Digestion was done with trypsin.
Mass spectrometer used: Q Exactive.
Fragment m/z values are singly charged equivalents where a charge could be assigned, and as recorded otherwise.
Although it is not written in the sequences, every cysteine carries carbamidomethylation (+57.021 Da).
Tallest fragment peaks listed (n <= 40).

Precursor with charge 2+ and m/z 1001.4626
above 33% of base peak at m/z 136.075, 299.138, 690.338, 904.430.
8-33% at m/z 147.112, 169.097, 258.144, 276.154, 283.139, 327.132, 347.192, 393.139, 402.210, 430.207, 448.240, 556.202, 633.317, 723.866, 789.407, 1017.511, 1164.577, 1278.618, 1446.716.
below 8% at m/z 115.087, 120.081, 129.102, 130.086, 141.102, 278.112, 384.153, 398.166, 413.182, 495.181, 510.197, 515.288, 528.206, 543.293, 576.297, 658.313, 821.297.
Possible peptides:
#1 YYGGDPANFLDVGGGATAEK (confidence 99%)
Mods: none
Calculated monoisotopic mass: 2000.9116 Da
Backbone bonds with an ion: 15 of 19
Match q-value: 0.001
Measured neutral mass: 2000.911 Da
Residues whose order the peaks leave open: G4-D5, P6-A7, G15-A16
Labelled peaks: y1 147.112 | y2 276.154 | y3 347.192 | y4 448.240 | y6 576.297 | y7 633.317 | y8 690.338 | y9 789.407 | y10 904.430 | y11 1017.511 | y12 1164.577 | y13 1278.618 | y15 1446.716 | y15 2+ 723.866 | b2 327.132 | b3 384.153 | b5 556.202 | y1-H2O 129.102 | y1-NH3 130.086 | y2-H2O 258.144 | a2 299.138 | a5 528.206 | int. PA-CO 141.102 | int. PA 169.097 | int. YGG 278.112 | int. PAN 283.139 | int. YGGD 393.139 | int. DPAN 398.166 | int. PANF 430.207 | int. PANFL 543.293 | int. PANFLD 658.313 | imm F 120.081 | imm Y 136.075